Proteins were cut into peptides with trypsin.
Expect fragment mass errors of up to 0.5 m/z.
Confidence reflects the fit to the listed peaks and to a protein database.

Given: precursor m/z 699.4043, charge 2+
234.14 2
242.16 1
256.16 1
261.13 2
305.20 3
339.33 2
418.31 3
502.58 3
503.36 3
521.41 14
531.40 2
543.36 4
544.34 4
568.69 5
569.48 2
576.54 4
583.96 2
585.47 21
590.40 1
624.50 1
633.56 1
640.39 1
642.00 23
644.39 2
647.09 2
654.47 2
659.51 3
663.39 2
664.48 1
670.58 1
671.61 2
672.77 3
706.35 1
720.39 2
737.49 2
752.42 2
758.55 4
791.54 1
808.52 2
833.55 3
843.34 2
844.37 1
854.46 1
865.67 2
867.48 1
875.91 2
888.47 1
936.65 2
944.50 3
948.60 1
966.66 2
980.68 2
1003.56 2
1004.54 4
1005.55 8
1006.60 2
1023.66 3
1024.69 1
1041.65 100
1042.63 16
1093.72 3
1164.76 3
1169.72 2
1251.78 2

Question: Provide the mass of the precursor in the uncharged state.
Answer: The neutral mass is 1396.794 Da, from (m/z − 1.00728) × 2.

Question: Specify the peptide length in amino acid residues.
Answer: The peptide is 12 residues long.

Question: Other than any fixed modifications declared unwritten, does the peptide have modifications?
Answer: Yes. Reportable: carbamidomethylation on E5.

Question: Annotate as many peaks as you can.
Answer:
m/z 305.20: y3 +ASK
m/z 418.31: y4 +L
m/z 531.40: y5 +L
m/z 644.39: y6 +L
m/z 758.55: y7 +N
m/z 944.50: y8 +E(+57.02)
m/z 1041.65: y9 +P
m/z 521.41: y9++
m/z 585.47: y10++ +K
m/z 642.00: y11++ +L
m/z 1093.72: b9
m/z 1164.76: b10 +A
m/z 1023.66: y9-H2O
m/z 576.54: y10-H2O++
m/z 339.33: b3-H2O
m/z 1042.63: y9 13C

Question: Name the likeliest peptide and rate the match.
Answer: DLKPE(+57.02)NLLLASK, probability 0.90

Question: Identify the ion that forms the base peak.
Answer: Identity of m/z 1041.65: y9 - the last 9 residues (PENLLLASK), charge 1+.

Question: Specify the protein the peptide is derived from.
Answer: Calcium/calmodulin-dependent protein kinase type II subunit alpha (Camk2a, P11798, Mus musculus), residues 135 to 146 (not unique: other genes encoding it, 7).

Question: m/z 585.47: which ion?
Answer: What appears at m/z 585.47 is y10++, namely the last 10 residues (KPENLLLASK), charge 2+.

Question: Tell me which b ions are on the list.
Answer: b9 and b10.